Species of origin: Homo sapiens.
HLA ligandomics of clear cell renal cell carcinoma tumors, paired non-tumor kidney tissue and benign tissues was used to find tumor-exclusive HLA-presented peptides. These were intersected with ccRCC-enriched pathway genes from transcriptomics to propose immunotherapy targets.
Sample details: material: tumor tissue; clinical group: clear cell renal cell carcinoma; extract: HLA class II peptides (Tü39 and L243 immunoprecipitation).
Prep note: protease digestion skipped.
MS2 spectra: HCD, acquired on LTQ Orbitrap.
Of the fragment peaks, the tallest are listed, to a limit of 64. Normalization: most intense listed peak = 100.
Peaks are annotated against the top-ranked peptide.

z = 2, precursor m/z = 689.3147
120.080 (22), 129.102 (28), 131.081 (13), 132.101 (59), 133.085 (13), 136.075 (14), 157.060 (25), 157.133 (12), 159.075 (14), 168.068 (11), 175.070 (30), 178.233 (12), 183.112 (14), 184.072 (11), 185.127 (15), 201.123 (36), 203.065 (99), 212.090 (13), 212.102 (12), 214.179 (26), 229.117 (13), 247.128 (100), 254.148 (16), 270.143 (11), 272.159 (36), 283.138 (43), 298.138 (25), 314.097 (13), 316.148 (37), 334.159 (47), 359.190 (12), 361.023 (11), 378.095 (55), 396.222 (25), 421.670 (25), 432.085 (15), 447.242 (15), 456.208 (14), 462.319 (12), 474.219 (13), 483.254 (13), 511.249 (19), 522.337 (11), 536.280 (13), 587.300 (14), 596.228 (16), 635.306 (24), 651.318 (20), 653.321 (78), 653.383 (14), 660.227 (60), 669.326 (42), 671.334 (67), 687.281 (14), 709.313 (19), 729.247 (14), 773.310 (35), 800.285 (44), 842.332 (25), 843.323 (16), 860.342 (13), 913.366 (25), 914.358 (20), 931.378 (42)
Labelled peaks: 132.101 -> y1 +L; 247.128 -> y2 +D; 334.159 -> y3 +S; 447.242 -> y4 +L; 378.095 -> b3 +DDM(ox); 660.227 -> b6 +PNA; 773.310 -> b7 +L; 860.342 -> b8 +S; 931.378 -> b9 +A; 229.117 -> y2-H2O; 316.148 -> y3-H2O; 587.300 -> y6-H2O; 314.097 -> b3-CH4SO; 596.228 -> b6-CH4SO; 709.313 -> b7-CH4SO; 842.332 -> b8-H2O; 843.323 -> b8-NH3; 913.366 -> b9-H2O; 914.358 -> b9-NH3; 203.065 -> a2; 131.081 -> SA-CO internal; 157.133 -> AL-CO internal; 159.075 -> SA internal; 183.112 -> LS-H2O internal; 185.127 -> AL internal; 201.123 -> LS internal; 212.102 -> PN internal; 254.148 -> ALS-H2O internal; 272.159 -> ALS internal; 283.138 -> PNA internal; 359.190 -> SALS internal; 396.222 -> PNAL internal; 483.254 -> PNALS internal
Top hit: DDM(ox)PNALSALSDL
Probability correct: 99%
Chemical formula: C56H92N14O24S
Explained intensity: 59%
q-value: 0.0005
Protein's organism: Homo sapiens
Neutral mass: 1376.615 Da
Residues the ladder does not order: D1-M3, P4-A6